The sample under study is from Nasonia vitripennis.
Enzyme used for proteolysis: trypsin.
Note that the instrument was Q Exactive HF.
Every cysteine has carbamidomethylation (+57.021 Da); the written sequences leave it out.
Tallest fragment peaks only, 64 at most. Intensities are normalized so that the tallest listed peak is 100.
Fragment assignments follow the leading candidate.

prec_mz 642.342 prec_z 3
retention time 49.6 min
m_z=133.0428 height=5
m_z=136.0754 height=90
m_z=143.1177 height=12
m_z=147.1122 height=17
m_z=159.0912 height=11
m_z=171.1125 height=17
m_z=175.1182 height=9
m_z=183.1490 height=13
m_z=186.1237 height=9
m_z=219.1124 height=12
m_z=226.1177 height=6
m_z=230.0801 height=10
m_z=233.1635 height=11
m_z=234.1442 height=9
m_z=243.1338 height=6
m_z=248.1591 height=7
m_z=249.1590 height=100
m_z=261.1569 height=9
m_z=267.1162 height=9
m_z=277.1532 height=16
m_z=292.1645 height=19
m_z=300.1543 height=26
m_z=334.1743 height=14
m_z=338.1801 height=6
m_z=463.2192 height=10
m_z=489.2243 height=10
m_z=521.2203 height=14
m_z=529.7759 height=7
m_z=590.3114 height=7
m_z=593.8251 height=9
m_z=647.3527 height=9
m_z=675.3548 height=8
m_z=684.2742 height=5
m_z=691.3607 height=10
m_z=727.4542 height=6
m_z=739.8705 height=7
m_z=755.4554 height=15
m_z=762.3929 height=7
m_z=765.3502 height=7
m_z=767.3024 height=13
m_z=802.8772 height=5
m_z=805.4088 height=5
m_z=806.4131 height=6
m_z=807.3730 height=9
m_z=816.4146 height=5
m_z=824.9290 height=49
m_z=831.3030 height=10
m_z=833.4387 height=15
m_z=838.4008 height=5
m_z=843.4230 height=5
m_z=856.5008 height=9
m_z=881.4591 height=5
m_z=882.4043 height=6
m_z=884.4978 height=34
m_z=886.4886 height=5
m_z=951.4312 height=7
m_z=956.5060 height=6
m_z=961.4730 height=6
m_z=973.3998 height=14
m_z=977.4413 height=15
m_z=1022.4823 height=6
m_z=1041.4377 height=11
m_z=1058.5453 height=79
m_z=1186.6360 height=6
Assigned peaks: {"y(1) +K": 147.1122, "y(2) +S": 234.1442, "y(6)": 590.3114, "y(7) +T": 691.3607, "y(8) +A": 762.3929, "y(9) +A": 833.4387, "y(11) +PQ": 1058.5453, "y(11) 2+": 529.7759, "y(12) +K": 1186.6360, "y(12) 2+": 593.8251, "y(13) 2+ +Y": 675.3548, "y(14) 2+ +E": 739.8705, "y(16) 2+ +GL": 824.9290, "b(2) +YI": 277.1532, "b(3) +G": 334.1743, "y(9)-NH3": 816.4146, "a(2)": 249.1590, "IG-CO internal": 143.1177, "IG internal": 171.1125, "PQ internal": 226.1177, "LE internal": 243.1338, "YK internal": 292.1645, "GLE internal": 300.1543, "GLEY internal": 463.2192, "immonium Y": 136.0754}
Leading candidate: YIGLEYKPQAATGEGLSK 0.99
Theoretical neutral mass: 1923.9942 Da
Backbone bonds with an ion: 12 of 17
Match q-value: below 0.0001
Protein's organism: Nasonia vitripennis